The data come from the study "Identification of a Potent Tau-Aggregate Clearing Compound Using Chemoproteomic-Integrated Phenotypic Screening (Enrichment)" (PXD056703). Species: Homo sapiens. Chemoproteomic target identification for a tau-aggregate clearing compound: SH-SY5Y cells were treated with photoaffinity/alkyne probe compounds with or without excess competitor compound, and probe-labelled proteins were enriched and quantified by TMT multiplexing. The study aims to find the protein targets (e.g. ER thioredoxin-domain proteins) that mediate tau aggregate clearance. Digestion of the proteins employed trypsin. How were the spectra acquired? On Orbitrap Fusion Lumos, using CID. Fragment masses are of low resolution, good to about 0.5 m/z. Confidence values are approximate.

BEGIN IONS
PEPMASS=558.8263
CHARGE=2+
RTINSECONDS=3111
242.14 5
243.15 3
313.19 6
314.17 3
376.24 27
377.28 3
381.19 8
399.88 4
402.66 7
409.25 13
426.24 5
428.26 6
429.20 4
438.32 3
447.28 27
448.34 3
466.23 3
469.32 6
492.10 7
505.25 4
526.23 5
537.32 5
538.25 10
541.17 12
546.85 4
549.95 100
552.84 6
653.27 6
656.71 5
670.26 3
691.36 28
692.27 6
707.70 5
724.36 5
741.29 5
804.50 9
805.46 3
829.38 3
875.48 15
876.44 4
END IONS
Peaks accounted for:
ion	m/z
y1+	376.24
y2+	447.28
y4+	691.36
y5+	804.50
y6+	875.48
y6++	438.32
b2+	242.14
b3+	313.19
b4+	426.24
b6+	670.26
b7+	741.29
b4-NH3+	409.25
b5-H2O+	537.32
b5-NH3+	538.25
b6-NH3+	653.27
b7-NH3+	724.36
precursor-H2O++	549.95
y1+ M+1	377.28
y2+ M+1	448.34
y4+ M+1	692.27
y5+ M+1	805.46
y6+ M+1	876.44
Peptide matches:
  QLALEDAK[TMT6plex] (0.99)
Modifications: a TMT 6/10/11-plex tag on K8
Chemical formula: C46[13C]4H86N11[15N]O16
Theoretical neutral mass: 1115.6389 Da
Precursor error: -0.8 ppm
Bonds covered: 5 of 7
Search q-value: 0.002
Protein match: La-related protein 1 (LARP1, Q6PKG0)
Taxon: Homo sapiens
Neutral mass: 1115.638 Da